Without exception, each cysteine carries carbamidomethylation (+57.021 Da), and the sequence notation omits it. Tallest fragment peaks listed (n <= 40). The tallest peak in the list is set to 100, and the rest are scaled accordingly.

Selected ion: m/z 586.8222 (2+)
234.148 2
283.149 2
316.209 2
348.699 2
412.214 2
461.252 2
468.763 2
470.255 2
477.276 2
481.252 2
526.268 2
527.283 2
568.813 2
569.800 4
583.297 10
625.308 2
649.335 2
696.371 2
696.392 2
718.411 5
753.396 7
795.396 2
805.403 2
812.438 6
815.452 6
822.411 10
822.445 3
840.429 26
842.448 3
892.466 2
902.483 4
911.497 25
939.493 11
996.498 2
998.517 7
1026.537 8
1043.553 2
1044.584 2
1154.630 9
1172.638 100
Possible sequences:
  NRSPAGLGSVSK (near certain, 99%)
Formula: C48H85N17O17
Calculated mass: 1171.6309 Da
Intensity explained: 74%
Bonds covered: 10 of 11
Measured neutral mass: 1171.630 Da
Peak annotations: y2 (234.15), b6-H2O++ (283.15), b7++ (348.70), b9-NH3++ (412.21), b10-H2O++ (461.25), b10++ (470.26), y5 (477.28), b5 (526.27), b6 (583.30), b7 (696.37), y8 (718.41), b8 (753.40), a9 (812.44), y9 (815.45), b9-H2O (822.41), b9 (840.43), y10 (902.48), b10 (939.49), b11 (1026.54), precursor (1172.64)

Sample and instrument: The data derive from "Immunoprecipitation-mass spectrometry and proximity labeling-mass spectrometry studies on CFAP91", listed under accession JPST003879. The sample was taken from Mus musculus. Experimental condition: method: nanoLC-MS/MS, timsTOF Pro. Peptides were produced with trypsin as the protease.